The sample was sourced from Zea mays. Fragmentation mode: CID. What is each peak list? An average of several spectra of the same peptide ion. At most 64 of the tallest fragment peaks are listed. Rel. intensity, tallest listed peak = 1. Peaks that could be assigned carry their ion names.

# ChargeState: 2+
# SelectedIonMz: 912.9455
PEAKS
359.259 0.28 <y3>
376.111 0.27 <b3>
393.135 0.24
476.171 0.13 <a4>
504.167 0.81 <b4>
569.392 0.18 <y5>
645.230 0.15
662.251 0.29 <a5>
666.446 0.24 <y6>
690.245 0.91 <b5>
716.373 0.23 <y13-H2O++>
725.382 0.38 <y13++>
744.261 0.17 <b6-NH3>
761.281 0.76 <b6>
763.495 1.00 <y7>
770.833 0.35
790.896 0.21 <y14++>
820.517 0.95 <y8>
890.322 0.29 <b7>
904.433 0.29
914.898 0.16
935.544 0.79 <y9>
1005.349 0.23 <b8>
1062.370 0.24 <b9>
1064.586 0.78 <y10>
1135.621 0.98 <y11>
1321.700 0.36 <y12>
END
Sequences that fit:
1. DEMQWAEDGPPPLLVK | 99%
Modifications: none | Molecular formula: C82H125N19O26S | Matched intensity: 90% | Cleavages seen: 11 of 15 | Order taken from the database: D1-E2, P12-L13, L14-K16